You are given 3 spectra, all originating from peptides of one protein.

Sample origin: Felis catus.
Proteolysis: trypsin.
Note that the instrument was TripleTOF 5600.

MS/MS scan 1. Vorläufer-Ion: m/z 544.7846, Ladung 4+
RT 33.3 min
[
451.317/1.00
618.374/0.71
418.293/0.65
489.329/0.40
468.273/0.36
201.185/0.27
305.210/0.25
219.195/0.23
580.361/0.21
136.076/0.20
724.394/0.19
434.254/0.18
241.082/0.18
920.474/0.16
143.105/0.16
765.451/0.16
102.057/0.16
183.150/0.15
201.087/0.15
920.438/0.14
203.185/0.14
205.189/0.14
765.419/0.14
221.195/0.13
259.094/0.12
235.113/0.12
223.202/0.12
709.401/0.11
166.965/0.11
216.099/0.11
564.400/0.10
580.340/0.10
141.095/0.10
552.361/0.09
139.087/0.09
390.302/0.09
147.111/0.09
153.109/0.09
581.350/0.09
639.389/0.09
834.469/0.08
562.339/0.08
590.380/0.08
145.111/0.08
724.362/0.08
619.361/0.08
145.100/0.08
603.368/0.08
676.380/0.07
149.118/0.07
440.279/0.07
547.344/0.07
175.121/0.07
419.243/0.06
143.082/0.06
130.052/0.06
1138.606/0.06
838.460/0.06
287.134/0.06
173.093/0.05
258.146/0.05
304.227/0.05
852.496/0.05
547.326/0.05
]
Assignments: 451.317: y1 +K[iTRAQ8plex] | 580.361: y2 +E | 709.401: y3 +E | 838.460: y4 +E | 418.293: b1 +[iTRAQ8plex]-L | 489.329: b2 +A | 618.374: b3 +E | 765.451: b4 +F | 1138.606: b8 | 562.339: y2-H2O | 834.469: b5-H2O | 390.302: a1 | 590.380: a3 | 287.134: int SQA | 305.210: whole tag
Likeliest peptide: [iTRAQ8plex]-LAEFSSQAAEEEEK[iTRAQ8plex] - secure, 99%

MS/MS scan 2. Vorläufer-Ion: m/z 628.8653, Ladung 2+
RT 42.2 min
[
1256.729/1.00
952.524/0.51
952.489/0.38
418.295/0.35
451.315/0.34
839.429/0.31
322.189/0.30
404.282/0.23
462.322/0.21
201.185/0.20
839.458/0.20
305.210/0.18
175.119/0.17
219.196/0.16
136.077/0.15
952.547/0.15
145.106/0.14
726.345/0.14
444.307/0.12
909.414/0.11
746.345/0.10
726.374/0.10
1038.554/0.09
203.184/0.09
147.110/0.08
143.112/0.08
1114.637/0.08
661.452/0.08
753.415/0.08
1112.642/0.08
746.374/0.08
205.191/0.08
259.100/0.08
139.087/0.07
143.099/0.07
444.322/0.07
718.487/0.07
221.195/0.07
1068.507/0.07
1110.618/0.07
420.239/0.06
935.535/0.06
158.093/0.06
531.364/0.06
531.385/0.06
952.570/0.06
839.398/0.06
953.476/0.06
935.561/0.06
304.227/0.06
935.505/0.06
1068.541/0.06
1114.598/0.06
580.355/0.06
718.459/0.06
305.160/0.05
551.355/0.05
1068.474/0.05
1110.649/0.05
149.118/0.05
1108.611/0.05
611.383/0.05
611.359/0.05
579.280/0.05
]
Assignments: 175.119: y1 +R | 322.189: y2 +F | 579.280: y4 +QE | 726.345: y5 +F | 839.429: y6 +L | 418.295: b1 +[iTRAQ8plex]-I | 531.385: b2 +L | 935.561: b5 +FQE | 158.093: y1-NH3 | 305.160: y2-NH3 | 1256.729: parent | 305.210: whole tag
Likeliest peptide: [iTRAQ8plex]-ILFQEFR - secure, 98%

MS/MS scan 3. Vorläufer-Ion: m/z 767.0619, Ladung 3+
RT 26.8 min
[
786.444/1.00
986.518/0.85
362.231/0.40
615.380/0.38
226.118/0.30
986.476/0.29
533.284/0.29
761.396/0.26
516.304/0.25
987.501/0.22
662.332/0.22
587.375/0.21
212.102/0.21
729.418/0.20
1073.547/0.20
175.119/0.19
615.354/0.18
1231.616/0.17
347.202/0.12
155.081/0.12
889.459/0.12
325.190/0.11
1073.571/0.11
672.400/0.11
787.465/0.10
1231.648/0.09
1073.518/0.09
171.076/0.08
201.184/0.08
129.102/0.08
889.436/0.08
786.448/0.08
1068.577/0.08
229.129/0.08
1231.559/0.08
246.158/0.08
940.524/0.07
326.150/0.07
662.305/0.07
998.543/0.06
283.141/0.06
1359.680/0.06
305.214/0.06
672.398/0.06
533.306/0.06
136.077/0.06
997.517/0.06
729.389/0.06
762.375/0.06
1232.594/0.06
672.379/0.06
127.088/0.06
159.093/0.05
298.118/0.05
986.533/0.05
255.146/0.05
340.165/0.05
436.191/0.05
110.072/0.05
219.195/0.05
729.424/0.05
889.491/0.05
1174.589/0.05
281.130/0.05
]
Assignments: 175.119: y1 +R | 246.158: y2 +A | 347.202: y3 +T | 533.284: y4 +W | 662.332: y5 +E | 761.396: y6 +V | 889.459: y7 +Q | 986.518: y8 +P | 1073.547: y9 +S | 1174.589: y10 +T | 1231.616: y11 +G | 1359.680: y13 +GA | 362.231: b1 +[iTRAQ8plex]-G | 516.304: b3 +PG | 615.380: b4 +V | 672.398: b5 +G | 729.418: b6 +G | 786.444: b7 +G | 940.524: b9 +PG | 997.517: b10 +G | 1068.577: b11 +A | 229.129: y2-NH3 | 127.088: int PG-CO | 155.081: int PG | 212.102: int GGP | 226.118: int PQ | 283.141: int PGGA | 325.190: int PQV | 340.165: int PGGAG | 159.093: immonium W | 305.214: whole tag
Likeliest peptide: [iTRAQ8plex]-GPGVGGGPGGAGTSPQVEWTAR - secure, 99%

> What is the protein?
Myosin heavy chain 14 (MYH14, A0ABI8A7B1).